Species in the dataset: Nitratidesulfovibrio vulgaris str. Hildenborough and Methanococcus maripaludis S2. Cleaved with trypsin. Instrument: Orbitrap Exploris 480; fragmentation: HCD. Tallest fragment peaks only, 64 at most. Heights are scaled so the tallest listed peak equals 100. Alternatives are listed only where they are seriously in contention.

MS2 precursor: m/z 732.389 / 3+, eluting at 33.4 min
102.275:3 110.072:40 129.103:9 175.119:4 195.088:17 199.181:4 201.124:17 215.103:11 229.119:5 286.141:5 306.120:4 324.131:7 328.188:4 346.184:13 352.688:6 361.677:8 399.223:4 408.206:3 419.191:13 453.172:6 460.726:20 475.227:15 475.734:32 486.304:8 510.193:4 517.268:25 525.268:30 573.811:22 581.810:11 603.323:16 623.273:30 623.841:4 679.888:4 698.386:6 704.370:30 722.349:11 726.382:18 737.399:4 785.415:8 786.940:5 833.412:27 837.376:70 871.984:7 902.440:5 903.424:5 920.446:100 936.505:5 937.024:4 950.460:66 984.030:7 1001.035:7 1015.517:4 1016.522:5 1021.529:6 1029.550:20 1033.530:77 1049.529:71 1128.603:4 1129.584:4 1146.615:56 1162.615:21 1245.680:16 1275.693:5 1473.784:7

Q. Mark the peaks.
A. {"H immonium": 110.07, "y(1)": 175.12, "b(2)": 195.09, "internal LS": 201.12, "internal VD": 215.10, "b(3)-18": 306.12, "b(3)": 324.13, "internal IVD": 328.19, "y(3)": 346.18, "y(6)^2": 352.69, "b(7)^2": 361.68, "y(7)-18^2": 408.21, "b(8)^2": 419.19, "b(4)": 453.17, "y(8)^2": 460.73, "y(4)": 475.23, "b(9)^2": 475.73, "b(5)": 510.19, "y(9)^2": 517.27, "b(10)^2": 525.27, "y(10)^2": 573.81, "b(11)^2": 581.81, "y(5)": 603.32, "y(12)^2": 679.89, "y(6)": 704.37, "b(7)": 722.35, "prec-18^3": 726.38, "y(13)^2": 737.40, "y(14)^2": 786.94, "y(7)": 833.41, "b(8)": 837.38, "y(16)^2": 871.98, "y(8)-18": 902.44, "y(8)-17": 903.42, "y(8)": 920.45, "y(17)^2": 936.51, "b(9)": 950.46, "y(18)^2": 1001.04, "y(9)-18": 1015.52, "a(10)": 1021.53, "y(19)^2": 1029.55, "y(9)": 1033.53, "b(10)": 1049.53, "y(10)-18": 1128.60, "y(10)-17": 1129.58, "y(10)": 1146.62, "b(11)": 1162.62, "y(11)": 1245.68, "b(12)": 1275.69, "y(13)": 1473.78}

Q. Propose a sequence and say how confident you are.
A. HGEEGIVDLVILSETKEGNR (99%)
Another precursor seems to contribute: DIGLIIHMSAGTSISPDPNKK/3 at m/z 732.06, with b(2) 229.12, b(3) 286.14, b(4) 399.22, y(4) 486.30, y(6) 698.39, y(7) 785.42